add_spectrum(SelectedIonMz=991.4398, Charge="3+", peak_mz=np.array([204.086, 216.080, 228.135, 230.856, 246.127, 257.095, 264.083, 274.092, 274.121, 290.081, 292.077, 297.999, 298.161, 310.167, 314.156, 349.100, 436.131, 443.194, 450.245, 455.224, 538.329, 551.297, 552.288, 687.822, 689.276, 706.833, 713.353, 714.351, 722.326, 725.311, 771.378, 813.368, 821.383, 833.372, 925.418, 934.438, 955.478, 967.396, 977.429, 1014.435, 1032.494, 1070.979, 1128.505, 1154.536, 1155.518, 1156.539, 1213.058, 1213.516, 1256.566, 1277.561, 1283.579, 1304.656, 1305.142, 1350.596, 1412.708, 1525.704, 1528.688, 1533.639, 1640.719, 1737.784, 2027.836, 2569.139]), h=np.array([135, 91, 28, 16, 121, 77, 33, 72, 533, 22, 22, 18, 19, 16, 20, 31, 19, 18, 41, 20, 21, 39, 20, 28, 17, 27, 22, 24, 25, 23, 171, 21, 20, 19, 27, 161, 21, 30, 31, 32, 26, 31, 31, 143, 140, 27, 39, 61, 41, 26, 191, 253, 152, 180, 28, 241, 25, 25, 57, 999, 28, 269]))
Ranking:
- LC[Carbamidomethyl]MGSGLNLC[Carbamidomethyl]EPN[Deamidated]NKEGYYGYTGAFR 25%
- LC[Carbamidomethyl]MGSGLNLC[Carbamidomethyl]EPNN[Deamidated]KEGYYGYTGAFR 15%
- something else 60%
The site of the modification is ambiguous.
Measured neutral mass: 2971.298 Da
Annotated peaks under the best match:
450.245  y4
551.297  y5
714.351  y6
771.378  y7
934.438  y8
1154.536  y10
1283.579  y11
1525.704  y13
1640.719  y14
1737.784  y15
274.121  b2
833.372  b8
925.418  y16-NH3^2
246.127  a2
228.135  int(LN)
264.083  int(C[Carbamidomethyl]M-CO)
290.081  int(C[Carbamidomethyl]E)
292.077  int(C[Carbamidomethyl]M)
349.100  int(C[Carbamidomethyl]MG)
436.131  int(C[Carbamidomethyl]MGS)
455.224  int(PN[Deamidated]NK)

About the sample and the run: Taxon: Homo sapiens. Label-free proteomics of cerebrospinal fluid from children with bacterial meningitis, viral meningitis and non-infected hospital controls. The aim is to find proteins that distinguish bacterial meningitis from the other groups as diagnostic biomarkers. Experimental condition: material: cerebrospinal fluid. Peptides were generated by digestion with trypsin. Instrument: Q Exactive. Charge deconvolution was applied to those fragments whose charge was readable.